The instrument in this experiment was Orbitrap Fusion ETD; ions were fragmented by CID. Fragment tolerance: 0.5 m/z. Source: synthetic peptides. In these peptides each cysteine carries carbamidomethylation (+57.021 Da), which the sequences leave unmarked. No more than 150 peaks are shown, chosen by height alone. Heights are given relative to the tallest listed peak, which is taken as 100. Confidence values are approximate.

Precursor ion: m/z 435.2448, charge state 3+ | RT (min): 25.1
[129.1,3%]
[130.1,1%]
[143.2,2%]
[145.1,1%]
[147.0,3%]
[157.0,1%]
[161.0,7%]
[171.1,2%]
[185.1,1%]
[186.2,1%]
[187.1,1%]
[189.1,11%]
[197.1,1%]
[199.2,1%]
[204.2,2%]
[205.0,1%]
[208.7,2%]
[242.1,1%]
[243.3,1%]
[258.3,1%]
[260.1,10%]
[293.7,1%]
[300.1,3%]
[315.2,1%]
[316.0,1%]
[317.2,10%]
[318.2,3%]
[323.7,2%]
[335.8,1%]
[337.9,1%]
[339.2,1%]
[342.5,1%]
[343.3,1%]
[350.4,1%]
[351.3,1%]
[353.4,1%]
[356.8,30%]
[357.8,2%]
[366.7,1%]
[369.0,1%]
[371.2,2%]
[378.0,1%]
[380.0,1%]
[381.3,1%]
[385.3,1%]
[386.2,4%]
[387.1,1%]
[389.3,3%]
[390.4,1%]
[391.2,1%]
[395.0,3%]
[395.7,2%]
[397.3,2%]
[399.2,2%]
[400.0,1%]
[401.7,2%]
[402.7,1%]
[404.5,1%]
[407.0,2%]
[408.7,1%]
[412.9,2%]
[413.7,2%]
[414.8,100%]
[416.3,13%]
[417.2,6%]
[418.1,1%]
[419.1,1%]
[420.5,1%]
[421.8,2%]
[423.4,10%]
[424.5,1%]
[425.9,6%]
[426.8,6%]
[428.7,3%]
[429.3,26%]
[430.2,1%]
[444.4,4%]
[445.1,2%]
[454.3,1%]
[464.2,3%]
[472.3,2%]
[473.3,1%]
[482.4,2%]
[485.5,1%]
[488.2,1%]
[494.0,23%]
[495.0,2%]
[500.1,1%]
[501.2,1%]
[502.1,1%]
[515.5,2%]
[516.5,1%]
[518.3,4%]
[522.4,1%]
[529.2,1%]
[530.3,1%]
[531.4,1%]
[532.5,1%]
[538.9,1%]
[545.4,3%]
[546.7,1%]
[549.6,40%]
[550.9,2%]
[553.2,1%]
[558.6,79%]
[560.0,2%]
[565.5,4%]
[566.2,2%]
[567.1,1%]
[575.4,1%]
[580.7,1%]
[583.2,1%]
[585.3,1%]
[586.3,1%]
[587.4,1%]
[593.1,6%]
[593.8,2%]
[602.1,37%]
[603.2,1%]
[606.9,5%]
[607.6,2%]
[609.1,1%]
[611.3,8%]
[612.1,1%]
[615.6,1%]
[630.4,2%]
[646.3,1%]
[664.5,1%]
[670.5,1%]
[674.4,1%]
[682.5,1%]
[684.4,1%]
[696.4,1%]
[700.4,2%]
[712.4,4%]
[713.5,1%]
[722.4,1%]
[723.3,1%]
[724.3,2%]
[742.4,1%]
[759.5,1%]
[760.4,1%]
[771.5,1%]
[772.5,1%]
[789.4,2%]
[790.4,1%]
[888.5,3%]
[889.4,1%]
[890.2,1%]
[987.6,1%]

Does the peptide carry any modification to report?
The answer is no.

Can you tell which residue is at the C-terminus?
Lysine, symbol K.

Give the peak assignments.
129.1 (y1-H2O+), 147.0 (y1+), 161.0 (a2+), 171.1 (b2-H2O+), 189.1 (b2+), 317.2 (y3+), 416.3 (y4+), 429.3 (precursor-H2O+++), 444.4 (y8++), 494.0 (y9++), 515.5 (y5+), 545.4 (b5+), 549.6 (y10-H2O++), 550.9 (b10++), 558.6 (y10++), 602.1 (y11++), 888.5 (b8+), 889.4 (b8+ M+1)

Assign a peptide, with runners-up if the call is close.
TSEVKEDVVLGK
Match probability: 99%